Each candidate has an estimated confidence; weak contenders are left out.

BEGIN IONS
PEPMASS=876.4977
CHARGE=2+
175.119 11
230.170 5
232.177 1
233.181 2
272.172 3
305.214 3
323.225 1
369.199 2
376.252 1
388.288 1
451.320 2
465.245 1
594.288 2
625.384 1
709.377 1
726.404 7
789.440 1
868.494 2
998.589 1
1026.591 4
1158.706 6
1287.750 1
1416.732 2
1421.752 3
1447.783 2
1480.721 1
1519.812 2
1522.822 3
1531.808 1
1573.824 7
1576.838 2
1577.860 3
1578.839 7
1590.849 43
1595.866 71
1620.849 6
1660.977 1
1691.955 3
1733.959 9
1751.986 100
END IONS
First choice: [TMTpro]-C[Carbamidomethyl]EK[TMTpro]PFLGHR (0.90)
Modifications: a TMTpro tag on the N-terminus, carbamidomethylation on C1 and a TMTpro tag on K3 | Chemical formula: C66[13C]14H128N18[15N]4O19S | Calculated monoisotopic mass: 1750.9798 Da | Precursor error: +0.6 ppm | Backbone bonds with an ion: 5 of 8 | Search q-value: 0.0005 | Order not fixed by the main ion series: P4-L6, G7-H8
What each peak is: 175.119 is y1, 305.214 is cleaved tag, 369.199 is y3, 465.245 is b1, 594.288 is b2, 709.377 is y6-17, 726.404 is y6, 789.440 is b8(2+), 998.589 is a3, 1026.591 is b3, 1158.706 is y7, 1287.750 is y8, 1751.986 is parent

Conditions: The sample material stems from Python bivittatus. Ventricle lysed in SDS buffer, reduced/alkylated, SP3 digestion with Lys-C/trypsin, TMTpro 16-plex labelling, high-pH reversed-phase fractionation into 12 fractions, nano C18 LC on Q Exactive HF-X, HCD MS2 data-dependent top-15. Sample conditions: material: heart ventricle tissue; mixed: pooled feeding timepoints (TMT multiplex). enzyme=trypsin. Data acquired on Q Exactive HF-X. Fragment m/z values are singly charged equivalents where a charge could be assigned, and as recorded otherwise.